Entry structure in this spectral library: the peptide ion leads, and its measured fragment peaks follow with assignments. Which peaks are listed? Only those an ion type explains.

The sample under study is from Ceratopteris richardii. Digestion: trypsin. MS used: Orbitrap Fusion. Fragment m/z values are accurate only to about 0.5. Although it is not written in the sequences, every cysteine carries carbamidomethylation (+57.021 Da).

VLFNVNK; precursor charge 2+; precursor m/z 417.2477
185.15	20	a2
213.19	24	b2
573.32	2	b5
621.34	100	y5
622.29	34	y5 iso1
734.36	5	y6
ID confidence: secure

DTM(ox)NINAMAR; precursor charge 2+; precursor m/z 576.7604
246.13	7	y2
377.19	10	y3
468.87	38	y8^2+
510.31	8	y9-H2O^2+
562.16	46	y5
563.24	17	y5 iso1
567.60	100	precursor-H2O^2+
591.25	13	b5
675.41	7	y6
789.39	11	y7
936.42	10	y8
ID confidence: secure

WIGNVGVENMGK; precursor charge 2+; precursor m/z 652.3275
272.09	14	a2
300.15	11	b2
553.22	12	b5-NH3
570.30	20	b5
578.15	11	y5
610.33	8	b6-NH3
642.96	34	precursor-H2O^2+
698.37	7	a7
734.33	51	y7
735.36	15	y7 iso1
833.39	10	y8
947.43	6	y9
1004.45	100	y10
1005.43	39	y10 iso1
ID confidence: secure